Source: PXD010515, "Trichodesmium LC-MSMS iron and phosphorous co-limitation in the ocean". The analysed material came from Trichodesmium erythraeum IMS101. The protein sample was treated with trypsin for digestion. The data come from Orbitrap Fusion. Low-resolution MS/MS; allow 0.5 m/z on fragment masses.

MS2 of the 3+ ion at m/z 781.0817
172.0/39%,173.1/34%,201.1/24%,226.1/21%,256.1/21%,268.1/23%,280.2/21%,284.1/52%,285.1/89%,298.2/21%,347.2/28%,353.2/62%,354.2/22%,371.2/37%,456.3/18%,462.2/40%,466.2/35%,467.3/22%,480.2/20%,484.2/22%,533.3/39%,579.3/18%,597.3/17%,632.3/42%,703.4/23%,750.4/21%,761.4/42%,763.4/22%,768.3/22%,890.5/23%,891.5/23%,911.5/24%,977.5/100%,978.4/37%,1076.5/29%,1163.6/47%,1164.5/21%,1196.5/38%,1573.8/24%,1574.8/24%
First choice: NGLPWSIPVTLSVSEEVADSIK [0.99]
Formula: C105H169N25O35; Mass error: +0.8 ppm; Explained intensity: 54%; Bond coverage: 12 of 21; Protein match: Sulfate adenylyltransferase (sat, Q111K4); Location: 79-100; Protein's organism: Trichodesmium erythraeum; Precursor neutral mass: 2340.223 Da
Peak assignments:
ion	m/z
b2	172.0
b3-NH3	268.1
b3	285.1
y3	347.2
y4	462.2
y5	533.3
y6	632.3
b7-H2O	750.4
y7	761.4
b7	768.3
y8	890.5
y9	977.5
y9 iso1	978.4
y10	1076.5
y11	1163.6
y11 iso1	1164.5
y15	1573.8
y15 iso1	1574.8